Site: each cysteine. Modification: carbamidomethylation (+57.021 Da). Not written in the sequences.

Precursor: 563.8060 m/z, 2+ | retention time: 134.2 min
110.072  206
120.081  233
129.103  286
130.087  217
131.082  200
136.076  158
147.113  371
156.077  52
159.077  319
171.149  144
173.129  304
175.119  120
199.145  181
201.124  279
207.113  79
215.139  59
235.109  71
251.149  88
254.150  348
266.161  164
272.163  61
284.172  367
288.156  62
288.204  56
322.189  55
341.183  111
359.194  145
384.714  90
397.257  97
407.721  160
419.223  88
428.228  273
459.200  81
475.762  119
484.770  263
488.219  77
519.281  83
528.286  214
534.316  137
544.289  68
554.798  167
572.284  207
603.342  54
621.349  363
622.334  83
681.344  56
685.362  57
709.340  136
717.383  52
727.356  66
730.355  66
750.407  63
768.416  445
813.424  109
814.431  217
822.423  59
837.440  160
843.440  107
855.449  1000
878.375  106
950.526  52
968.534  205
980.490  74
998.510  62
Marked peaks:
mz,ion
147.11,y1 +K
284.17,y2 +H
397.26,y3 +L
534.32,y4 +H
621.35,y5 +S
768.42,y6 +F
384.71,y6²⁺
855.45,y7 +S
428.23,y7²⁺
968.53,y8 +L
484.77,y8²⁺
528.29,y9²⁺ +S
159.08,b2 +AS
272.16,b3 +L
359.19,b4 +S
730.36,b7 +FSH
843.44,b8 +L
980.49,b9 +H
129.10,y1-H2O
130.09,y1-NH3
266.16,y2-H2O
603.34,y5-H2O
750.41,y6-H2O
837.44,y7-H2O
419.22,y7-H2O²⁺
950.53,y8-H2O
475.76,y8-H2O²⁺
519.28,y9-H2O²⁺
254.15,b3-H2O
341.18,b4-H2O
131.08,a2
554.80,parent-H2O²⁺
173.13,int SL-CO
201.12,int SL
207.11,int SF-CO
235.11,int SF
251.15,int HL
288.16,int SLS
459.20,int SFSH
110.07,imm H
120.08,imm F
Candidates, best first:
1. ASLSFSHLHK (confidence 99%)
Formula: C51H79N15O14
Calculated monoisotopic mass: 1125.5931 Da
Error: +3.9 ppm
Explained intensity: 78%
Bonds covered: 9 of 9
Specificity: one end was not made by the enzyme
Stretches of unproven order: none

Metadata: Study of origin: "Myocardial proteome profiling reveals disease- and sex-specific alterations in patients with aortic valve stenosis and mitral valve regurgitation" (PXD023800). Species: Homo sapiens. Digestion enzyme: trypsin. Fragmentation method: HCD.